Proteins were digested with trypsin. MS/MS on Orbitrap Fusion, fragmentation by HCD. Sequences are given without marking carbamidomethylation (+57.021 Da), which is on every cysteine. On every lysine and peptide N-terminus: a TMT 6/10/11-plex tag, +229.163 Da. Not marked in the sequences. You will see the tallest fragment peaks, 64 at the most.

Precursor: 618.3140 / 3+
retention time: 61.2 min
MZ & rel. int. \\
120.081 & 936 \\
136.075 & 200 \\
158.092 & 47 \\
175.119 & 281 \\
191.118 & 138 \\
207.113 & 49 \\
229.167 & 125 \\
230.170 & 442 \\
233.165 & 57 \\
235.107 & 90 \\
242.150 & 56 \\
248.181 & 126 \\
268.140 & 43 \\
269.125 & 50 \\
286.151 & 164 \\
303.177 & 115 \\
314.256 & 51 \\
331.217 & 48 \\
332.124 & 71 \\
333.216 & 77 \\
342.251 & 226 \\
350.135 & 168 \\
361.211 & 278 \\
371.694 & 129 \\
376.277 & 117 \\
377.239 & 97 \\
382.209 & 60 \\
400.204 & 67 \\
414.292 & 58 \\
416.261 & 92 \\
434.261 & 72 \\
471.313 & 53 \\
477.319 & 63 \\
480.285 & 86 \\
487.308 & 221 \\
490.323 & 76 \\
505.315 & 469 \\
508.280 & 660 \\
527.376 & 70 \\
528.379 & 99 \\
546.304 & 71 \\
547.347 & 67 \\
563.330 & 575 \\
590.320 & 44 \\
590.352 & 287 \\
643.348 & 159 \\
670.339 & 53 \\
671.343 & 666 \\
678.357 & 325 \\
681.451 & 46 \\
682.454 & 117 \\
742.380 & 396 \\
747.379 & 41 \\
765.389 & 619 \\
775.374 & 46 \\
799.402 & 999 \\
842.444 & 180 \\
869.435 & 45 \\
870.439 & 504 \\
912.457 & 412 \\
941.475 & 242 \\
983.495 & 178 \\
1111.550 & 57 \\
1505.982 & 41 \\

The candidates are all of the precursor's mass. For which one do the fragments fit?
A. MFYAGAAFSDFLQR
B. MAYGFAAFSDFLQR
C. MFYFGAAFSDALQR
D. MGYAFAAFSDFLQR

Pick A, MFYAGAAFSDFLQR.

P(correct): 0.99
Peak assignments:
120.081,imm. F
136.075,imm. Y
158.092,y1-NH3
175.119,y1
207.113,int(YA-CO)
230.170,whole tag
235.107,int(YA)
242.150,int(LQ)
286.151,y2-NH3
303.177,y2
332.124,int(FSD-H2O)
333.216,a1
350.135,int(FSD)
361.211,b1
416.261,y3
480.285,a2
508.280,b2
546.304,y4-NH3
563.330,y4
643.348,a3
671.343,b3
678.357,y5
742.380,b4
747.379,y6-H2O
765.389,y6
799.402,b5
842.444,a6
870.439,b6
912.457,y7
941.475,b7
983.495,y8
1111.550,y10